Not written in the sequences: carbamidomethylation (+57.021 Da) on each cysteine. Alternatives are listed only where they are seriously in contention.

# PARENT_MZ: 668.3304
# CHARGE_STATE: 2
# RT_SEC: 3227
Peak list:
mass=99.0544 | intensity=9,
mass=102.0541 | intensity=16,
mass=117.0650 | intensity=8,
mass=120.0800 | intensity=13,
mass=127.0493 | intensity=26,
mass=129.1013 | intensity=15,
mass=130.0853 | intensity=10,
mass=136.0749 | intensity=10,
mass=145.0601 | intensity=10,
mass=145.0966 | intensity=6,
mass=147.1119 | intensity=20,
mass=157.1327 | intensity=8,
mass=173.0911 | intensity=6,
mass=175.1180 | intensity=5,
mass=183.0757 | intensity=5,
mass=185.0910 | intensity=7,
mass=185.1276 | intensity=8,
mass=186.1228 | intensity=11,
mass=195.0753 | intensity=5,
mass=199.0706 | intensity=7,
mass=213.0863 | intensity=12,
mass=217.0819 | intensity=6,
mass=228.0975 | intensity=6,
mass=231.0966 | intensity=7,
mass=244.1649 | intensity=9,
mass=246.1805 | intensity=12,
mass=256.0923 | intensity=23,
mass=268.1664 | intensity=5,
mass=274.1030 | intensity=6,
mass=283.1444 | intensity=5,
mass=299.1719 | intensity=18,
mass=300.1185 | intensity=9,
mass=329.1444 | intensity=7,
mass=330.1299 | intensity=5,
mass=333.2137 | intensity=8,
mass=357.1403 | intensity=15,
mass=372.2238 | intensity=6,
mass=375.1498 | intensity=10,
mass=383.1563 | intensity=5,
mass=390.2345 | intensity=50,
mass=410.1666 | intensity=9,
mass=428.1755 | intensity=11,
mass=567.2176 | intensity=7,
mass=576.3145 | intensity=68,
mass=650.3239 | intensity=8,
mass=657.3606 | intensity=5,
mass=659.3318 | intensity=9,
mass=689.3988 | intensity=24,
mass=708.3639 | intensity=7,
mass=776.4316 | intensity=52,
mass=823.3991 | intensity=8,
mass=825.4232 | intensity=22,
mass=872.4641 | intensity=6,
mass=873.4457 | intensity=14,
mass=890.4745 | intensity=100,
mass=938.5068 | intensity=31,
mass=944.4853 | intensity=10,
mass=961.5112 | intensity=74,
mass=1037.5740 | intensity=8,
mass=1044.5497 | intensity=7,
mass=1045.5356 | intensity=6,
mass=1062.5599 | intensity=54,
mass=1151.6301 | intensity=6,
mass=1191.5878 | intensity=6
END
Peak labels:
* 147.11 = y(1)
* 246.18 = y(2)
* 333.21 = y(3)
* 390.23 = y(4)
* 576.31 = y(5)
* 689.40 = y(6)
* 776.43 = y(7)
* 890.47 = y(8)
* 961.51 = y(9)
* 1062.56 = y(10)
* 1191.59 = y(11)
* 145.06 = b(2)
* 274.10 = b(3)
* 375.15 = b(4)
* 129.10 = y(1)-H2O
* 130.09 = y(1)-NH3
* 372.22 = y(4)-H2O
* 872.46 = y(8)-H2O
* 873.45 = y(8)-NH3
* 944.49 = y(9)-NH3
* 1044.55 = y(10)-H2O
* 1045.54 = y(10)-NH3
* 127.05 = b(2)-H2O
* 256.09 = b(3)-H2O
* 357.14 = b(4)-H2O
* 428.18 = b(5)-H2O
* 117.07 = a(2)
* 659.33 = prec-H2O++
* 145.10 = internal TA-CO
* 173.09 = internal TA
* 199.07 = internal SE-H2O
* 213.09 = internal ET-H2O
* 217.08 = internal SE
* 231.10 = internal ET
* 102.05 = imm. E
Peptide call: GSETANSLWGSVK (prob. 99%)
Modified residues: none | Elemental formula: C57H90N16O21 | Calculated monoisotopic mass: 1334.6466 Da | Mass error: -0.3 ppm | Explained intensity: 73% | Backbone bonds with an ion: 11 of 12 | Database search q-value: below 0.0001 | Protein match: Uncharacterized protein (KIW84_010786, A0A9D4YN09) | Protein positions: 460-472 | Taxon: Pisum sativum | Residues whose order the peaks leave open: G1-S2

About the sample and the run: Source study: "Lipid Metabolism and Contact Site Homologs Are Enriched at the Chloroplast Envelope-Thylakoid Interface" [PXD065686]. The sample comes from Lathyrus oleraceus. The sample: material: chloroplast membrane fraction; extract: sucrose gradient membrane fraction, in-gel tryptic digest. Digestion of the proteins employed trypsin. Instrument | Orbitrap Eclipse.